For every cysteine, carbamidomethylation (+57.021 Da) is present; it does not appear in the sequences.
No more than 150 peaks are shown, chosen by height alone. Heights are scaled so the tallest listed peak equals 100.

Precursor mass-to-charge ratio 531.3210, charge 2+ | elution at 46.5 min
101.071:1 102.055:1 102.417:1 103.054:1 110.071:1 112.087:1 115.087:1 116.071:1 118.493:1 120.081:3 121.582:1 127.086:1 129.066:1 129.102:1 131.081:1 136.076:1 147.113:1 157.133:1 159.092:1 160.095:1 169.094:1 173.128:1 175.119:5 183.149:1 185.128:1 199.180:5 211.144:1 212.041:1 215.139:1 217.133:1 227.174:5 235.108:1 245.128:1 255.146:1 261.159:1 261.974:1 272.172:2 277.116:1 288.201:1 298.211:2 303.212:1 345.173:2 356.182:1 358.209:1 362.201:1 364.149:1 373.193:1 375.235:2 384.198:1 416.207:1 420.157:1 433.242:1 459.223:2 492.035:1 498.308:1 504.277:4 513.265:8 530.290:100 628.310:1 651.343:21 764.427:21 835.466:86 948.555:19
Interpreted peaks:
175.12 → y1 +R
288.20 → y2 +I
375.24 → y3 +S
504.28 → y4 +E
651.34 → y5 +F
764.43 → y6 +L
835.47 → y7 +A
948.56 → y8 +L
227.17 → b2 +IL
298.21 → b3 +A
358.21 → y3-NH3
199.18 → a2
157.13 → int LA-CO
185.13 → int LA
261.16 → int LF
277.12 → int FE
364.15 → int FES
102.06 → immonium E
112.09 → immonium R-NH3
120.08 → immonium F
Best candidate: ILALFESIR, probability 99%
Modifications: none
Mass error: -0.6 ppm
Intensity explained: 57%
Backbone bonds with an ion: 8 of 8
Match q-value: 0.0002
Source protein: Peroxisomal membrane protein PEX16 (PPAR00522_LOCUS1541, A0A7S0YA19)
Location: 428-436
Measured neutral mass: 1060.627 Da
Order not fixed by the main ion series: none

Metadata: Species of origin: Polytomella sp. SAG 198.80. Experimental condition: strain: SAG 198.80; material: cells; medium: HBP medium with butyrate (1 gC/L); time: exponential growth phase. Digest: trypsin. Recorded on Q Exactive HF.